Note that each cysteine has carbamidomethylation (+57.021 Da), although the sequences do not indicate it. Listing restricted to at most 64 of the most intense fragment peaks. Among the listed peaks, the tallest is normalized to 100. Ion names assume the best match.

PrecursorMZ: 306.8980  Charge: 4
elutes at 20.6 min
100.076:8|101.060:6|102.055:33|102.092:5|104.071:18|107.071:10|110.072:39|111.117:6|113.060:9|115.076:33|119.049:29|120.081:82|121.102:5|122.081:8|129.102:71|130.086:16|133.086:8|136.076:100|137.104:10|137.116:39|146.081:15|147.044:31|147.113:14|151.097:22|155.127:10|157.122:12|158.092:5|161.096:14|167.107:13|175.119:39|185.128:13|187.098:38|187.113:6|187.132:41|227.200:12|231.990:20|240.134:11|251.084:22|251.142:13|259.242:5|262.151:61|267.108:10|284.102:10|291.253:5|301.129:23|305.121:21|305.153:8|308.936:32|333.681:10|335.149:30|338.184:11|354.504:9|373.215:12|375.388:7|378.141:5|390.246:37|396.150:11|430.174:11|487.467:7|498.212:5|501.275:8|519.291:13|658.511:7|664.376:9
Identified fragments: {"136.08": "imm. Y", "120.08": "imm. F", "262.15": "y2", "175.12": "y1", "110.07": "imm. H", "390.25": "y3", "102.06": "imm. E", "301.13": "b2", "519.29": "y4", "251.14": "y4-H2O++", "373.22": "y3-NH3", "430.17": "b3", "396.15": "int(HEE)", "333.68": "y5++", "354.50": "y8+++", "501.28": "y4-H2O", "187.11": "y3-NH3++", "378.14": "int(HEE-H2O)", "158.09": "y1-NH3"}
Rank 1: YHEEFEKSR, probability 99%
Mods: none | Formula: C54H77N15O18 | Measured neutral mass: 1223.563 Da | Stretches of unproven order: none

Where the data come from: Origin (species): Homo sapiens. Experimental condition: material: breast tumour tissue (FFPE) spiked with super-SILAC mix. Proteolytic enzyme: trypsin. Which fragmentation method? HCD.